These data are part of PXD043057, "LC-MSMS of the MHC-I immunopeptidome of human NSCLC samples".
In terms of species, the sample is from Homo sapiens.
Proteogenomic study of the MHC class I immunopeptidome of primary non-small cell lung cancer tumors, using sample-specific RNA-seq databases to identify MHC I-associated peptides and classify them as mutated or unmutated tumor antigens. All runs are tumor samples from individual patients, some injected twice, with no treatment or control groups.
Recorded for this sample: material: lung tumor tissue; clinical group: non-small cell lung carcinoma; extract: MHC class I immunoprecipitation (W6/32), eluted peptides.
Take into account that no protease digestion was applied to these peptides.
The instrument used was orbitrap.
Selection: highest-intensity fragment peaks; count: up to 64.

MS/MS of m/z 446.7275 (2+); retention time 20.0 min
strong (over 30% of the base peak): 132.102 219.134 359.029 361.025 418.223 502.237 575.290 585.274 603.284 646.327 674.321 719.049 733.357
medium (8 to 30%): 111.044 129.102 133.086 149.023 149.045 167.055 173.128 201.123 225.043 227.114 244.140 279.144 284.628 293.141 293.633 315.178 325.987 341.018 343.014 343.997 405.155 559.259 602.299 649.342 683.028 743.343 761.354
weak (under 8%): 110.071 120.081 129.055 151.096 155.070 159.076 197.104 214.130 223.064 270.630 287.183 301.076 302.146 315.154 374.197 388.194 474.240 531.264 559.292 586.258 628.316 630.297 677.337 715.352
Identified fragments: 646.327 a7+, 603.284 b6+, 575.290 a6+, 219.134 y2+, 132.102 y1+, 674.321 b7+, 733.357 a8+, 502.237 b5+, 585.274 b6-H2O+, 761.354 b8+, 743.343 b8-H2O+, 293.141 b6-H2O++, 201.123 y2-H2O+, 227.114 b2-NH3+, 244.140 b2+, 293.633 b6-NH3++, 302.146 b6++, 586.258 b6-NH3+, 388.194 b4+, 474.240 a5+
Peptide candidates:
* SRSGNTASL	very high, 99%
Molecular formula: C34H61N13O15 | Monoisotopic mass: 891.4410 Da | Bonds covered: 6 of 8 | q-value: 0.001 | Source protein: Immunoglobulin lambda variable 10-54 (IGLV10-54, A0A075B6I4) | Location: 85-93 | Organism: Homo sapiens